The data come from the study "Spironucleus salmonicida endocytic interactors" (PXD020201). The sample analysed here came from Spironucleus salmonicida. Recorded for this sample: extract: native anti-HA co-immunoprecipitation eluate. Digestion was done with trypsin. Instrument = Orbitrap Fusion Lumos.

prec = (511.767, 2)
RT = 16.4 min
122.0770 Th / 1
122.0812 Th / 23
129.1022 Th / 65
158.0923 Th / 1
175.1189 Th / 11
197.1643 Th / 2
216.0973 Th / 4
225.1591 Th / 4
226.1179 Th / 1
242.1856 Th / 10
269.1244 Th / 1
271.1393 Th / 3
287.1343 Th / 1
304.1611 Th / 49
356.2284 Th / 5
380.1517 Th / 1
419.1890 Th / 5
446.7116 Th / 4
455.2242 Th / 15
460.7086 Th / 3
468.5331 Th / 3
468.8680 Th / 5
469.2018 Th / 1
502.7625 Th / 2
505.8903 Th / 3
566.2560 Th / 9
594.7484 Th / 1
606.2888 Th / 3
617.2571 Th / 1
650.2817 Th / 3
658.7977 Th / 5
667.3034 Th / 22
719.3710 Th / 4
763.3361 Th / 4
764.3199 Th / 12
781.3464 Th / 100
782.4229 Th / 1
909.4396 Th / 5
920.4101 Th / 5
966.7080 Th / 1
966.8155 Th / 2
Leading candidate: LKNTFDER (confidence 99%)
Molecular formula: C44H71N13O15; Theoretical neutral mass: 1021.5193 Da; Backbone bonds with an ion: 7 of 7; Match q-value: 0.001; Observed mass: 1021.519 Da
Marked peaks: 781.35 y6, 304.16 y2, 667.30 y5, 455.22 y7²⁺, 764.32 y6-NH3, 175.12 y1, 242.19 b2, 566.26 y4, 909.44 y7, 419.19 y3, 356.23 b3, 446.71 y7-NH3²⁺, 719.37 b6, 216.10 int. NT, 225.16 b2-NH3, 763.34 y6-H2O, 650.28 y5-NH3, 502.76 p-H2O²⁺, 287.13 y2-NH3, 158.09 y1-NH3